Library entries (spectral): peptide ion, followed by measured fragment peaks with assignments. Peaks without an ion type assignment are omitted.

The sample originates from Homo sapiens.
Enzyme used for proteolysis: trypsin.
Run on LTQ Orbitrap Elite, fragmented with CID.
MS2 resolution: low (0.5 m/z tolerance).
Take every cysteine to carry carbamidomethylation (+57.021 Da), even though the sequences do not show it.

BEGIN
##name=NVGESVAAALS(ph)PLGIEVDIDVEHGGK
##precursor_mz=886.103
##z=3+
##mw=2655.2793
mz  Abundance  label
1222.35  90  y24++
1197.68  10  y11+
1193.66  6  y23++
1173.38  20  y24-H3PO4++
1129.22  44  y22++
1085.78  24  y21++
1080.14  10  y22-H3PO4++
1036.22  100  y20++
1000.63  66  y19++
987.25  26  y20-H3PO4++
965.14  70  y18++
951.72  19  y19-H3PO4++
929.65  33  y17++
916.22  23  y18-H3PO4++
912.30  10  b10+
873.07  48  y16++
824.15  13  y16-H3PO4++
799.39  7  b9+
789.59  24  y15++
783.24  5  b9-NH3+ M+1
782.31  15  b9-NH3+
741.25  8  y7+ or y14++
728.42  7  b8+
711.36  11  b8-NH3+
684.26  7  y13++
640.27  9  b7-NH3+
568.22  8  b6-H2O+
END
Confidence: near certain